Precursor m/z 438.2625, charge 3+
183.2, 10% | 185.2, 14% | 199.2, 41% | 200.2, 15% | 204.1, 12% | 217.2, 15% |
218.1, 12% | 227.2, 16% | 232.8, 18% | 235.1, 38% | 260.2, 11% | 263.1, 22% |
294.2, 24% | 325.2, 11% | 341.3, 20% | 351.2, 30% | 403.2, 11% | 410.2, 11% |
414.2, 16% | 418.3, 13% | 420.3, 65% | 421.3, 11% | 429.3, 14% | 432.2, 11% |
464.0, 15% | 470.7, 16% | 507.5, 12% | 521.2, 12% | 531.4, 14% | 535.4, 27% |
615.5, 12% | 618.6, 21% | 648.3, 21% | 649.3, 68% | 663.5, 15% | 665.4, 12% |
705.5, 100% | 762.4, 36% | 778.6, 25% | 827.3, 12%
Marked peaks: y2+ 260.2, y5+ 615.5, y6+ 778.6, b2+ 294.2, b4++ 232.8, b5+ 535.4, b7+ 827.3, b7++ 414.2, b8++ 470.7
Ranking:
  RHLGAYELLLK | near certain, 99%
Modifications: none
Chemical formula: C61H101N17O15
Monoisotopic mass: 1311.7663 Da
Error: -0.5 ppm
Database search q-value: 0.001
From protein: Inter-alpha-trypsin inhibitor heavy chain H4 (ITIH4, Q3T052)
Position in protein: 153-163
Taxon: Bos taurus
Peptide ends: one end was not made by the enzyme

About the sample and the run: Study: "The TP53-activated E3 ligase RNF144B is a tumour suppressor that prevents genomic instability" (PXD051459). Species of origin: Mus musculus. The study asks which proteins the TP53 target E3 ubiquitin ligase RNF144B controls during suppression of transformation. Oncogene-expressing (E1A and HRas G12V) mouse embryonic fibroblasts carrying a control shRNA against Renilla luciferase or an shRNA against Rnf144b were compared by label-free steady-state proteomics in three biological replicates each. The sample: material: oncogene-expressing (E1A, HRas G12V) mouse embryonic fibroblasts; genotype: Rnf144b knockdown (shRNA); medium: DMEM with 10% FBS. The digest was prepared with trypsin. Acquired on Orbitrap Eclipse with HCD. Fragment m/z values are accurate only to about 0.5.